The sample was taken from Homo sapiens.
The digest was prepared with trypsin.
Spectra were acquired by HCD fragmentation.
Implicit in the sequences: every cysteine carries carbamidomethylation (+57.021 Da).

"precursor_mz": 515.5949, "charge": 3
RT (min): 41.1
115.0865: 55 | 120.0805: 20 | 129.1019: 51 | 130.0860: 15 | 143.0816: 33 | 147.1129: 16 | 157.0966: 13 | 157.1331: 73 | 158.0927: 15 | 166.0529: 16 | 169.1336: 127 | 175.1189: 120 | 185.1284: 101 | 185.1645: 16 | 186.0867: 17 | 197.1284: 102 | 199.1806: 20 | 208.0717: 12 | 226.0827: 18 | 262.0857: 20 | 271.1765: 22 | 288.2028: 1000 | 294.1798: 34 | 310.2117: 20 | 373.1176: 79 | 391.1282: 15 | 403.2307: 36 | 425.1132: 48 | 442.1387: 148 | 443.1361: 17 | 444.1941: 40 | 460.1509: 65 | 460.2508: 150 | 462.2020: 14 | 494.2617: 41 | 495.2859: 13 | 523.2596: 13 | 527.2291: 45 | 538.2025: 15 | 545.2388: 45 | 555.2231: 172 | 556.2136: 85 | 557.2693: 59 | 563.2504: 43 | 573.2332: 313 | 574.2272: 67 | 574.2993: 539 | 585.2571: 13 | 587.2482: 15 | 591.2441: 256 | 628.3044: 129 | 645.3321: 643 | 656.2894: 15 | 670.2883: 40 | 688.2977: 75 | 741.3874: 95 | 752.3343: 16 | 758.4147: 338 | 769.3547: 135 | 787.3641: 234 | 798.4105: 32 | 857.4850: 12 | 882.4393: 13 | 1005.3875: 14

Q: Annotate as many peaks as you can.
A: 157.1331 (int IA-CO); 158.0927 (y1-NH3); 169.1336 (int PV-CO); 175.1189 (y1); 185.1284 (int IA); 186.0867 (int AN); 197.1284 (int PV); 226.0827 (b2-H2O); 262.0857 (int NM(+15.99)); 271.1765 (y2-NH3); 288.2028 (y2); 310.2117 (int IPV); 373.1176 (b3-H2O); 391.1282 (b3); 403.2307 (y3); 460.1509 (b4-H2O); 460.2508 (y4); 462.2020 (int NM(+15.99)SI); 494.2617 (parent-CH4SO³⁺); 557.2693 (y5-NH3); 563.2504 (a5); 573.2332 (b5-H2O); 574.2993 (y5); 591.2441 (b5); 628.3044 (y6-NH3); 645.3321 (y6); 670.2883 (b6-H2O); 688.2977 (b6); 741.3874 (y7-NH3); 758.4147 (y7); 769.3547 (b7-H2O); 787.3641 (b7); 857.4850 (y8); 882.4393 (b8-H2O)

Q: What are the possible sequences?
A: ENM(+15.99)SIPVIANGDIR
Certainty: 0.99

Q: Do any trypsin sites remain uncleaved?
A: Zero missed sites.

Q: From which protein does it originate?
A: tRNA-dihydrouridine(20a/20b) synthase [NAD(P)+]-like (DUS4L, O95620), residues 207 to 220.